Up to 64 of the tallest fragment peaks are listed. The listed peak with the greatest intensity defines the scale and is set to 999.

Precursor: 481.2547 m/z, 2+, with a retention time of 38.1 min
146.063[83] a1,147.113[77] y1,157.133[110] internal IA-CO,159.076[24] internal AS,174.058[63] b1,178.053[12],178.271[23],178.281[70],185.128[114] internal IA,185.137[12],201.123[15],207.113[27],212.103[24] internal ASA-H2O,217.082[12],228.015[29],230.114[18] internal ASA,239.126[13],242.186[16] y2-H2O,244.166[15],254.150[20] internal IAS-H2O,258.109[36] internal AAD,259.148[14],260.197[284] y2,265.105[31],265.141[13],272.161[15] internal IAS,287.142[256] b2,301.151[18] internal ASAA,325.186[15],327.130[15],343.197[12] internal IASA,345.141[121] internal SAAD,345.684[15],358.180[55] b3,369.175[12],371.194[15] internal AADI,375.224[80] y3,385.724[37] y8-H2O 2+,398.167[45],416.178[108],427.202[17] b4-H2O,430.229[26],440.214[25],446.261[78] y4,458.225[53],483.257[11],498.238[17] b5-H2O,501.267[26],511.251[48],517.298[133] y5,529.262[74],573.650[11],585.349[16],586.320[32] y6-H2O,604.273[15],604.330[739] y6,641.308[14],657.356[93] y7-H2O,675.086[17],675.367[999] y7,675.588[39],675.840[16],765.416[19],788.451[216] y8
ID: [Acetyl]-MIASAADIK
Chance of being right: 99%
Molecular formula: C41H72N10O14S | Calculated monoisotopic mass: 960.4950 Da | Error: -0.2 ppm | Intensity explained: 81% | Cleavages seen: 8 of 8 | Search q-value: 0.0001 | Measured neutral mass: 960.495 Da

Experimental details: The study's record names Homo sapiens and Mus musculus. Sample conditions: genotype: JMJD5 wild type. Protease for the digest: trypsin. Acquired on Orbitrap Fusion Lumos with HCD.